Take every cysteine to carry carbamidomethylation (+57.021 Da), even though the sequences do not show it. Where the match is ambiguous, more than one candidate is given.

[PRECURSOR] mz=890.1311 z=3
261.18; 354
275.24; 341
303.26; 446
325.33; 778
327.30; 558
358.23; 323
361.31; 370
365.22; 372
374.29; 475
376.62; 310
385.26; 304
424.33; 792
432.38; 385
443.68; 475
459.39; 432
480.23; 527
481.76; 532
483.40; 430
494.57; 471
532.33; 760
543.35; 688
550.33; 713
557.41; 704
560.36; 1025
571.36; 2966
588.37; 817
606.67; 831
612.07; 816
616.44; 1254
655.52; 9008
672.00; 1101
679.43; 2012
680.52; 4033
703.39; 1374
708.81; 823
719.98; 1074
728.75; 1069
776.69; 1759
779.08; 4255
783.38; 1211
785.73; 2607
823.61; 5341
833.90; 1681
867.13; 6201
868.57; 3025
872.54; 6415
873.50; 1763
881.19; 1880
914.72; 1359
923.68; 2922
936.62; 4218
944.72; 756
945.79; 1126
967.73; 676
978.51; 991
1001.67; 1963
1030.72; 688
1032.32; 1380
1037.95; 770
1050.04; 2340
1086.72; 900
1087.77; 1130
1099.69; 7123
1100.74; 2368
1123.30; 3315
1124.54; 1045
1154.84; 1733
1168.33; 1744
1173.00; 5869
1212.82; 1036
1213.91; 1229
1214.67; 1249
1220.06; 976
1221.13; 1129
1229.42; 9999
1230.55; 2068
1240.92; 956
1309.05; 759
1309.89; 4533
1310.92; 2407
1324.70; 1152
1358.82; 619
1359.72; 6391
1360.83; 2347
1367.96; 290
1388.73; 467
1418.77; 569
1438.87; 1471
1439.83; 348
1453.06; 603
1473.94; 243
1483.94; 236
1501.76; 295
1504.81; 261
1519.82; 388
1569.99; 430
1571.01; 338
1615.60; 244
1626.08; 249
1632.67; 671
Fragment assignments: {"325.33": "y(3)", "424.33": "y(4)", "571.36": "b(4)", "655.52": "y(12)^2", "680.52": "b(11)^2", "719.98": "y(13)^2 or b(12)-H2O^2", "728.75": "b(12)^2", "776.69": "b(13)-H2O^2 or y(14)-H2O^2", "785.73": "y(14)^2 or b(13)^2", "823.61": "y(8)", "867.13": "b(14)^2", "914.72": "b(15)-H2O^2", "923.68": "b(15)^2", "936.62": "y(9)", "1087.77": "b(18)^2", "1099.69": "y(10)", "1100.74": "y(10)+i", "1123.30": "b(19)^2", "1173.00": "b(20)^2", "1212.82": "y(11)", "1229.42": "b(21)^2", "1309.89": "y(12)", "1310.92": "y(12)+i", "1359.72": "b(11)", "1360.83": "b(11)+i", "1438.87": "y(13)", "1439.83": "y(13)+i", "1569.99": "y(14)", "1571.01": "y(14)+i"}
Hits: {"YR(+10.01)LQPENSTMEPIYLDNVAVIGK(+8.01)": 0.99}
Modified residues: a heavy SILAC label on R2 and a heavy SILAC label on K23
Chemical formula: C106[13C]12H188N24[15N]6O37S
Calculated mass: 2667.3697 Da
Precursor error: +0.7 ppm
Bond coverage: 12 of 22
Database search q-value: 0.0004
Protein: LexA repressor (lexA, A6QGP1)
Location: 177-199

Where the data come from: Taxonomy: Staphylococcus aureus subsp. aureus str. Newman. The sample: strain: Newman; material: cells; medium: chemically defined medium without methionine; treatment: methionine addition after methionine deprivation; dose: 10 mM methionine. The protein sample was treated with trypsin for digestion. Fragment masses are of low resolution, good to about 0.5 m/z.